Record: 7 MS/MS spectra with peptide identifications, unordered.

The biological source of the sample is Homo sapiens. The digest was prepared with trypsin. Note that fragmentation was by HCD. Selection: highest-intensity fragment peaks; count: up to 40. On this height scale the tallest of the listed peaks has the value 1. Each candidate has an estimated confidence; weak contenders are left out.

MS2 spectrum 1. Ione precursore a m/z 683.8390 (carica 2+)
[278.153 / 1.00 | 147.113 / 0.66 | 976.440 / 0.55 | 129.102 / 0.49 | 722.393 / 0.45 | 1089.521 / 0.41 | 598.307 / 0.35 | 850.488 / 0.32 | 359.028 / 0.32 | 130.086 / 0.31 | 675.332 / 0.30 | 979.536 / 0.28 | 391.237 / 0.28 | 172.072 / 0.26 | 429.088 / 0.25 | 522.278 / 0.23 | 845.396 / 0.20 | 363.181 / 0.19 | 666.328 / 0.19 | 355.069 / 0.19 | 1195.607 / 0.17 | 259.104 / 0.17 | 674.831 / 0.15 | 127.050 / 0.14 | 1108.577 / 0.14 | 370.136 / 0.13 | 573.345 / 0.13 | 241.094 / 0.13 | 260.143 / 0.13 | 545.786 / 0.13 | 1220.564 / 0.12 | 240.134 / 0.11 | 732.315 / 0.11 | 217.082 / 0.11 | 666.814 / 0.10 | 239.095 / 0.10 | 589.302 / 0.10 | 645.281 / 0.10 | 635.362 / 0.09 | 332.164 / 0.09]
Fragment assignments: [(147.113, "y1"), (278.153, "y2"), (391.237, "y3"), (522.278, "y4"), (635.362, "y5"), (722.393, "y6"), (850.488, "y7"), (979.536, "y8"), (1108.577, "y9"), (1195.607, "y10"), (598.307, "y10^2"), (172.072, "b2"), (259.104, "b3"), (645.281, "b6"), (732.315, "b7"), (845.396, "b8"), (976.440, "b9"), (1089.521, "b10"), (1220.564, "b11"), (129.102, "y1-H2O"), (130.086, "y1-NH3"), (260.143, "y2-H2O"), (545.786, "y9-H2O^2"), (589.302, "y10-H2O^2"), (241.094, "b3-H2O"), (370.136, "b4-H2O"), (674.831, "precursor-H2O^2"), (675.332, "precursor-NH3^2"), (217.082, "internal SE"), (332.164, "internal SLM")]
Sequence: GNSEEKSLMIMK
Assignment confidence: almost certain
Alternatives: nothing close
Precursor mass error: +0.2 ppm
Species: Homo sapiens

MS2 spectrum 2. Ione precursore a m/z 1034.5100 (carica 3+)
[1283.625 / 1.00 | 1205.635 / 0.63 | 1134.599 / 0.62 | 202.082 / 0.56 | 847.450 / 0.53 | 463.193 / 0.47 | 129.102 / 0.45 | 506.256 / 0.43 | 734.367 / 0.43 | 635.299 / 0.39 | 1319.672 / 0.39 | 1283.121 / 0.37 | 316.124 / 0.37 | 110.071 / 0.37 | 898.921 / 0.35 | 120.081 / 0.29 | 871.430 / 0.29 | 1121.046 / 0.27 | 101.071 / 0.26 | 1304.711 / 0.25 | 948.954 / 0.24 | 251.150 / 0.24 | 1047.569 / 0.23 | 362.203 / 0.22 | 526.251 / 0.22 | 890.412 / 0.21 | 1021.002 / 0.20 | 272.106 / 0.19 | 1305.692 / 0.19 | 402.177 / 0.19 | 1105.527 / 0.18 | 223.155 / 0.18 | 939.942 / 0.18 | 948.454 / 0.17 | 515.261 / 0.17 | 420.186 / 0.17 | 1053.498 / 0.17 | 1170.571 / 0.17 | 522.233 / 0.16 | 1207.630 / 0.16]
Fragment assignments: [(362.203, "y4"), (506.256, "y6"), (635.299, "y7"), (734.367, "y8"), (847.450, "y9"), (1047.569, "y11"), (1134.599, "y12"), (1205.635, "y13"), (1304.711, "y14"), (1319.672, "y26^2"), (202.082, "b2"), (316.124, "b3"), (463.193, "b4"), (898.921, "b16^2"), (948.454, "b17^2"), (129.102, "y1-H2O"), (890.412, "b16-NH3^2"), (939.942, "b17-NH3^2"), (223.155, "internal HL-CO"), (251.150, "internal HL"), (101.071, "immonium Q"), (110.071, "immonium H"), (120.081, "immonium F"), (948.954, "b17^2 iso1")]
Sequence: NSNFPSNMHLLQGDLQVASSLLVEGSTGGK isolated at M+1
Assignment confidence: highly likely
Alternatives: nothing close
Species: Homo sapiens

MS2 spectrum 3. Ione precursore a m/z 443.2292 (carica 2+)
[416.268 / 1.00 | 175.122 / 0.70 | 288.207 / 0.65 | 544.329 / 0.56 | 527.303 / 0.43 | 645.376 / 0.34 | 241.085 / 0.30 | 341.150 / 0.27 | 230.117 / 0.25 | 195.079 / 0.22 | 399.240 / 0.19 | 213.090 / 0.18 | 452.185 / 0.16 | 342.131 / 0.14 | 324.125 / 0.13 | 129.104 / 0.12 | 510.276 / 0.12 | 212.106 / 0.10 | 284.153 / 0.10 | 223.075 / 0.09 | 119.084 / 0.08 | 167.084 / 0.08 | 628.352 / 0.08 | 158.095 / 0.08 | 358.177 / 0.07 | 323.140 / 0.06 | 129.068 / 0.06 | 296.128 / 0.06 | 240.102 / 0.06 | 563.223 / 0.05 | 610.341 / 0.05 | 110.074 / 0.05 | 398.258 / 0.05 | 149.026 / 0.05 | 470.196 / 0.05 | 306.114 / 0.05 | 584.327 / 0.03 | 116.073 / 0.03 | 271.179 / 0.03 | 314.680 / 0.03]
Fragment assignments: [(175.122, "y1"), (288.207, "y2"), (416.268, "y3"), (544.329, "y4"), (645.376, "y5"), (241.085, "b2"), (342.131, "b3"), (470.196, "b4"), (158.095, "y1-NH3"), (271.179, "y2-NH3"), (398.258, "y3-H2O"), (399.240, "y3-NH3"), (527.303, "y4-NH3"), (628.352, "y5-NH3"), (314.680, "y5-NH3^2"), (223.075, "b2-H2O"), (324.125, "b3-H2O"), (452.185, "b4-H2O"), (213.090, "a2"), (212.106, "internal TQ-H2O"), (230.117, "internal TQ"), (358.177, "internal TQQ")]
Sequence: [Gln->pyro-Glu]-QETQQLR
Assignment confidence: almost certain
Alternatives: nothing close
Precursor mass error: +9.8 ppm
Species: Homo sapiens

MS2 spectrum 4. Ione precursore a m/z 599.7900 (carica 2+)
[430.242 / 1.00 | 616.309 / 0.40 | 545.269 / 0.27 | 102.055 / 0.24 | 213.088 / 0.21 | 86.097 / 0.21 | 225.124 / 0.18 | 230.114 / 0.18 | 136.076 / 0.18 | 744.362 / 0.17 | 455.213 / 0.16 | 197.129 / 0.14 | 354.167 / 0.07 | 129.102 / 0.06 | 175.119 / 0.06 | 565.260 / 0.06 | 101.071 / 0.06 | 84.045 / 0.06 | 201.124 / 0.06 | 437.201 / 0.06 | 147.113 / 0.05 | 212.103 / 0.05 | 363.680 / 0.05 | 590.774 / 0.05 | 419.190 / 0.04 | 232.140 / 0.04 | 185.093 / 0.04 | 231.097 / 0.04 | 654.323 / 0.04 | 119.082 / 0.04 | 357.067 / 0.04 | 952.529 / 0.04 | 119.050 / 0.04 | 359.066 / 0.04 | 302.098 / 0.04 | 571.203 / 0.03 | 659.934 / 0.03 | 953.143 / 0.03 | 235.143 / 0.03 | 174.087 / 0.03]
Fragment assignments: [(175.119, "y1"), (232.140, "y2"), (430.242, "y4"), (545.269, "y5"), (616.309, "y6"), (744.362, "y7"), (225.124, "b2"), (354.167, "b3"), (455.213, "b4"), (363.680, "y7-H2O^2"), (437.201, "b4-H2O"), (565.260, "b5-H2O"), (84.045, "a1"), (197.129, "a2"), (185.093, "internal DP-CO"), (212.103, "internal TQ-H2O"), (213.088, "internal DP"), (230.114, "internal TQ"), (231.097, "internal ET"), (86.097, "immonium L/I"), (101.071, "immonium Q"), (102.055, "immonium E")]
Sequence: [Gln->pyro-Glu]-QLETQADPTGR
Assignment confidence: almost certain
Alternatives: nothing close
Precursor mass error: +2.4 ppm
Species: Homo sapiens

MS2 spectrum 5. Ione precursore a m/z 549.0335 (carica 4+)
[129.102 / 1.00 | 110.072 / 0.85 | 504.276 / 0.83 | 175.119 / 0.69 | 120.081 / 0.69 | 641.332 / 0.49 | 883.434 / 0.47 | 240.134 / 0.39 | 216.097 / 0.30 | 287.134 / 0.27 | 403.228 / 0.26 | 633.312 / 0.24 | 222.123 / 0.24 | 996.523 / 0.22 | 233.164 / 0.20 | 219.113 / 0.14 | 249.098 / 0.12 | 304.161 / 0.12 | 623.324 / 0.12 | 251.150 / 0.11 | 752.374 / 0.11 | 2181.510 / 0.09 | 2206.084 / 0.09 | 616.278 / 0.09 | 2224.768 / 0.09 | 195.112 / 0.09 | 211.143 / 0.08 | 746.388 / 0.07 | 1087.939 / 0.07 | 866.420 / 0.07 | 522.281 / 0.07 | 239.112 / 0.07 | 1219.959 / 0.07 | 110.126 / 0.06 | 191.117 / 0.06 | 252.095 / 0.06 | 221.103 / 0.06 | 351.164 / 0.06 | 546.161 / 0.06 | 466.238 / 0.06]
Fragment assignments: [(175.119, "y1"), (304.161, "y2"), (403.228, "y3"), (504.276, "y4"), (641.332, "y5"), (883.434, "y7"), (996.523, "y8"), (287.134, "y2-NH3"), (623.324, "y5-H2O"), (752.374, "y6-NH3"), (240.134, "b2-H2O"), (633.312, "b5-H2O"), (746.388, "b6-H2O"), (191.117, "internal AF-CO"), (216.097, "internal SQ"), (219.113, "internal AF"), (221.103, "internal HT-H2O"), (239.112, "internal HT"), (251.150, "internal HL"), (466.238, "internal QHLS"), (110.072, "immonium H"), (120.081, "immonium F")]
Sequence: EKQQHLSQAFINQHTVER
Assignment confidence: highly likely
Alternatives: nothing close
Precursor mass error: -1.7 ppm
Species: Homo sapiens

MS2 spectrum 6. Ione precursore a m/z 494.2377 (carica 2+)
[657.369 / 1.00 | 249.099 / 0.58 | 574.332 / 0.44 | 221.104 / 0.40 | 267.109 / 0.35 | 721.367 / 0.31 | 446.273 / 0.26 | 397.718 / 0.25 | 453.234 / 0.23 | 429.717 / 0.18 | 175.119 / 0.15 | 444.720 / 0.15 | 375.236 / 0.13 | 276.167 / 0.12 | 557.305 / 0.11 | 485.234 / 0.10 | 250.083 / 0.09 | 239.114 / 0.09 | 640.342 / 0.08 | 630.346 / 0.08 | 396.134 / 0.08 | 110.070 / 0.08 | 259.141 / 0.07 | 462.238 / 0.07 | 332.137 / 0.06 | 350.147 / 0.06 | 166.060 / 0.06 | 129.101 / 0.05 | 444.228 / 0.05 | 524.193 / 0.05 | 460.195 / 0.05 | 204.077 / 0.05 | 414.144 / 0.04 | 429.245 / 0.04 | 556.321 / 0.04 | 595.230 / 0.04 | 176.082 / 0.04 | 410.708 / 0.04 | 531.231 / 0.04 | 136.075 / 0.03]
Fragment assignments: [(175.119, "y1"), (276.167, "y2"), (375.236, "y3"), (446.273, "y4"), (574.332, "y5"), (721.367, "y6"), (429.717, "y7^2"), (267.109, "b2"), (414.144, "b3"), (259.141, "y2-NH3"), (429.245, "y4-NH3"), (556.321, "y5-H2O"), (557.305, "y5-NH3"), (657.369, "y6-CH4SO"), (397.718, "y7-CH4SO^2"), (249.099, "b2-H2O"), (350.147, "b3-CH4SO"), (396.134, "b3-H2O"), (524.193, "b4-H2O"), (595.230, "b5-H2O"), (239.114, "a2"), (462.238, "precursor-CH4SO^2"), (485.234, "precursor-H2O^2"), (110.070, "immonium H")]
Sequence: EHM[Oxidation]QAVTR
Assignment confidence: almost certain
Alternatives: nothing close
Precursor mass error: +0.5 ppm
Species: Homo sapiens

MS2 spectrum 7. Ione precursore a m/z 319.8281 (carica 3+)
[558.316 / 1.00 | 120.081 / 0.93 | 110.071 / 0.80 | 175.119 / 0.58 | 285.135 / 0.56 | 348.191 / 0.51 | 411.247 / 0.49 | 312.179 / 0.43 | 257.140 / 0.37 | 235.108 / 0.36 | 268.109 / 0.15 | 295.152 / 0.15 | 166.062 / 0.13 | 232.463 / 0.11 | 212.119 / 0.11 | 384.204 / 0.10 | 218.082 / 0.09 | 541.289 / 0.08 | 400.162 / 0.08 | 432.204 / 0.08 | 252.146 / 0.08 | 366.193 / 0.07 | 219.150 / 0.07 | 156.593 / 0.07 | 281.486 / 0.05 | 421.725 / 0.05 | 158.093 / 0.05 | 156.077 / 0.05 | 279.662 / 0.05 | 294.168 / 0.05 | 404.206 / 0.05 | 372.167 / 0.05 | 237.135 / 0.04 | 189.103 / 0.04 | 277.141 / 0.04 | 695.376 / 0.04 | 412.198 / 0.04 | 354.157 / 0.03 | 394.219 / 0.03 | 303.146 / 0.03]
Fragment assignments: [(175.119, "y1"), (312.179, "y2"), (156.593, "y2^2"), (411.247, "y3"), (558.316, "y4"), (279.662, "y4^2"), (695.376, "y5"), (348.191, "y5^2"), (232.463, "y5^3"), (421.725, "y6^2"), (281.486, "y6^3"), (400.162, "b3"), (158.093, "y1-NH3"), (294.168, "y2-H2O"), (295.152, "y2-NH3"), (394.219, "y3-NH3"), (541.289, "y4-NH3"), (235.108, "a2"), (372.167, "a3"), (237.135, "internal VH"), (257.140, "internal FH-CO"), (285.135, "internal FH"), (384.204, "internal HFV"), (432.204, "internal FHF"), (110.071, "immonium H"), (120.081, "immonium F")]
Sequence: N[Deamidated]FHFVHR
Assignment confidence: almost certain
Alternatives: nothing close
Precursor mass error: +0.8 ppm
Species: Homo sapiens